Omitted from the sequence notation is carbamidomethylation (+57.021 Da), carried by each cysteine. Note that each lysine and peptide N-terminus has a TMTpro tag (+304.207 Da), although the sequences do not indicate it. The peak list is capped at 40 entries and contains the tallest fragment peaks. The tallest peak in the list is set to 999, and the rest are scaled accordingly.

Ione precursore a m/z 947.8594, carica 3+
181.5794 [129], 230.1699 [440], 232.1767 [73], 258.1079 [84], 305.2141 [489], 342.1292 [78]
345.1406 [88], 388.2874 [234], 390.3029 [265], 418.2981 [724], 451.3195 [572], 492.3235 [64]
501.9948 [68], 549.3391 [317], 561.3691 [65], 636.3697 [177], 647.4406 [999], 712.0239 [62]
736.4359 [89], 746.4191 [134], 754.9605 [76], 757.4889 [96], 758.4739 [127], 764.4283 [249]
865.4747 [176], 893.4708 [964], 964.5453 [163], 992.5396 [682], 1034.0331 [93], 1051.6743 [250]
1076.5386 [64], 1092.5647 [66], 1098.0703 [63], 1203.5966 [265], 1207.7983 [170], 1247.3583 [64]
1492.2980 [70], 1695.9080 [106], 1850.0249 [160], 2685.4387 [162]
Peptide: LMSQEVPEDWDKQPVK
Confidence in the match: 0.99
Other contenders: n/a
Mods: only the fixed ones
Error: -0.0 ppm
Explained intensity: 77%
Measured neutral mass: 2840.556 Da
Cleavage: one end was not made by the enzyme
Peak assignments: {"int. QE": 258.11, "tag ion": 305.21, "int. PED": 342.13, "int. SQE": 345.14, "a1": 390.30, "b1": 418.30, "y1": 451.32, "b2": 549.34, "int. KQ": 561.37, "b3": 636.37, "y3": 647.44, "a4": 736.44, "b4-H2O": 746.42, "y7 2+": 754.96, "y4-H2O": 757.49, "y4-NH3": 758.47, "b4": 764.43, "a5": 865.47, "b5": 893.47, "a6": 964.55, "b6": 992.54, "b12 2+": 1034.03, "b13 2+": 1098.07, "y5": 1207.80, "y10": 1850.02}

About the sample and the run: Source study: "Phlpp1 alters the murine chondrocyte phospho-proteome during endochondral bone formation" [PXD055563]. Taxonomy: Mus musculus. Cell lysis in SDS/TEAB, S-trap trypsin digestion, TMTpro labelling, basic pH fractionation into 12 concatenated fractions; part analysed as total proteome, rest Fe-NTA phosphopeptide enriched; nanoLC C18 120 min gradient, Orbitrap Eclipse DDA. Sample details: material: chondrocytes; extract: total protein (unenriched); fraction: 05. Proteolytic enzyme: trypsin.